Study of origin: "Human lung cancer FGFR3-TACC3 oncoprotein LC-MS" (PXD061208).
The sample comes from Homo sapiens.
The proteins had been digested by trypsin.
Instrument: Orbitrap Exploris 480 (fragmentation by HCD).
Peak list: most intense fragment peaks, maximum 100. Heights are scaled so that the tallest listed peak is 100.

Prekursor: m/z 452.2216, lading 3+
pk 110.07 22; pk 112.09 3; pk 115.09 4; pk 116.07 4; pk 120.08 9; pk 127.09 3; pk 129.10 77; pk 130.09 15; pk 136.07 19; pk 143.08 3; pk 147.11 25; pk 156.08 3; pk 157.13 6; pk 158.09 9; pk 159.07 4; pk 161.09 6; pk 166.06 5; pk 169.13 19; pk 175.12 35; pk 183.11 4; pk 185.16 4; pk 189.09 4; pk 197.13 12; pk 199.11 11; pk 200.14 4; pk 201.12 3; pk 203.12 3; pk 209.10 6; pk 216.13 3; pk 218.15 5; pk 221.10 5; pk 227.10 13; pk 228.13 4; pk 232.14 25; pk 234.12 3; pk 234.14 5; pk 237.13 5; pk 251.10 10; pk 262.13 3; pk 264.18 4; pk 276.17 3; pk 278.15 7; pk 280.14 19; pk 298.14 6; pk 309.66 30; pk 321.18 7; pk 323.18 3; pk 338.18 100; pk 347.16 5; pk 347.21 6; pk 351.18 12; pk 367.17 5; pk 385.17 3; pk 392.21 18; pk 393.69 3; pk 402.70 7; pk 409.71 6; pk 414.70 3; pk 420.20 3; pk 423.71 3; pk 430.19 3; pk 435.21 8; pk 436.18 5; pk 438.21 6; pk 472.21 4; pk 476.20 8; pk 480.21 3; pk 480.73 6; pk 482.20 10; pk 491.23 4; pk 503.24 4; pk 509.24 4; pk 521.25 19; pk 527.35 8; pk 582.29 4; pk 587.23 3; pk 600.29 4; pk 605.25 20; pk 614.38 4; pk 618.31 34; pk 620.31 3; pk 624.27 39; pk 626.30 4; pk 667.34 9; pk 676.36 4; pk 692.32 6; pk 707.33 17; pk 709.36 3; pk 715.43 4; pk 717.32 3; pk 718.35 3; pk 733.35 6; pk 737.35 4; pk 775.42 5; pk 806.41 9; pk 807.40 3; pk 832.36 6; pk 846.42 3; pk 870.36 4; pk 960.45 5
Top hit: AAHASADLPEASSK (99%)
Mods: none
Formula: C56H91N17O22
Theoretical neutral mass: 1353.6525 Da
Intensity explained: 42%
Cleavages seen: 12 of 13
Source protein: Protein PRRC2B (PRRC2B, Q5JSZ5)
Protein positions: 1496-1509
Organism: Homo sapiens
Observed mass: 1353.643 Da
Explained peaks: {"y1-H2O": 129.10, "b7": 624.27, "y6": 618.31, "y6 2+": 309.66, "y1": 147.11, "Imm-H": 110.07, "b3": 280.14, "y5": 521.25, "y4": 392.21, "y1-NH3": 130.09, "b4": 351.18, "y3": 321.18, "int(PEA)": 298.14, "y3 2+": 161.09, "b5": 438.21, "y2": 234.14, "int(AHAS)": 367.17, "y5-H2O": 503.24, "b8": 737.35, "b6": 509.24, "b6-H2O": 491.23, "y6-H2O": 600.29, "a2": 115.09, "a8": 709.36, "b2": 143.08, "y8": 846.42, "b5-H2O": 420.20, "y8-H2O 2+": 414.70, "y8 2+": 423.71, "y2-H2O": 216.13, "int(PEAS)": 385.17, "b3-H2O": 262.13, "a4": 323.18}